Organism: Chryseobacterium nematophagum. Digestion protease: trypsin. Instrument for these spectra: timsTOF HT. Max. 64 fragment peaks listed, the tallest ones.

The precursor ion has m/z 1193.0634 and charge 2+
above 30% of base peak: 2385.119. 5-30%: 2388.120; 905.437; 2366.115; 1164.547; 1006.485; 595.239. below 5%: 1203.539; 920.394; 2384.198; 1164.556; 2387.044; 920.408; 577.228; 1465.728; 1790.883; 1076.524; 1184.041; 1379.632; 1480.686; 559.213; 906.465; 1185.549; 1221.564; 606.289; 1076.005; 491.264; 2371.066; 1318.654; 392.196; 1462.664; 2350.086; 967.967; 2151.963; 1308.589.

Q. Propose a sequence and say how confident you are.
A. SFTDGSPDITTVSATPTTDVMNK
Confidence: 99%

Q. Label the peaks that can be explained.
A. {"p": 2385.119, "y8": 905.437, "y9": 1006.485, "b6": 595.239, "b12-H2O": 1203.539, "b9": 920.394, "y11": 1164.556, "b6-H2O": 577.228, "y14": 1465.728, "y17": 1790.883, "p-H2O^2+": 1184.041, "b14": 1379.632, "b15": 1480.686, "b12": 1221.564, "y5": 606.289, "y21^2+": 1076.005, "y4": 491.264, "y3": 392.196, "b15-H2O": 1462.664, "y19^2+": 967.967, "b13": 1308.589}

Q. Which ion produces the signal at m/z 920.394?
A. That peak, m/z 920.394, is b9: the first 9 residues (SFTDGSPDI), charge 1+.